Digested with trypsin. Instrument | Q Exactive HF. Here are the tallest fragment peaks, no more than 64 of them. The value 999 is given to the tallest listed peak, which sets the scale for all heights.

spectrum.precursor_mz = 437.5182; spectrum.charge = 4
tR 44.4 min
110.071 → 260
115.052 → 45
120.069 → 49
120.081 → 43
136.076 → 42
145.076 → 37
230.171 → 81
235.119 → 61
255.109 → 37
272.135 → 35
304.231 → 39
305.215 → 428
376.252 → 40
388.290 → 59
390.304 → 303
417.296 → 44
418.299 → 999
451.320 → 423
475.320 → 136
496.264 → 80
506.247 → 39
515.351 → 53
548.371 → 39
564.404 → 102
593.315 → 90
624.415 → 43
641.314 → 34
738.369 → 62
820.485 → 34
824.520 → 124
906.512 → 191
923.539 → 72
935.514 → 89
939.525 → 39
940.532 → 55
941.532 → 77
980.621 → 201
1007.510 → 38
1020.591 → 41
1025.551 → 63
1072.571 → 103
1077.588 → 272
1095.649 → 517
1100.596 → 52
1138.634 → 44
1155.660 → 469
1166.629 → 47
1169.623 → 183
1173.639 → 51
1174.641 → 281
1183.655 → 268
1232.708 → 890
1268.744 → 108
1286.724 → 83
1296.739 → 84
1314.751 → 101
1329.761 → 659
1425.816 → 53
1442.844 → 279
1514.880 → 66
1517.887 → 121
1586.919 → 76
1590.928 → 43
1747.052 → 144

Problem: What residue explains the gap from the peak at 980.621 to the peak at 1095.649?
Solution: With a residue mass of 115.027, aspartate (D) matches the gap of 115.028.

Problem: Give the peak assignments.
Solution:
451.320	y1 +K(tmtpro)
564.404	y2 +L
824.520	y4 +PY
980.621	y5 +R
1095.649	y6 +D
1232.708	y7 +H
1329.761	y8 +P
418.299	b1 +(tmtpro)-L
515.351	b2 +P
923.539	b5 +HDR
1020.591	b6 +P
1183.655	b7 +Y
1296.739	b8 +L
906.512	b5-NH3
1166.629	b7-NH3
390.304	a1
624.415	a3
1155.660	a7
1268.744	a8
1747.052	precursor
235.119	internal-PH
272.135	internal-DR
506.247	internal-PHDR
110.071	immonium H
136.076	immonium Y
305.215	intact tag

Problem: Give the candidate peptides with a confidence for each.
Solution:
1. (tmtpro)-LPHDRPYLK(tmtpro) | 99%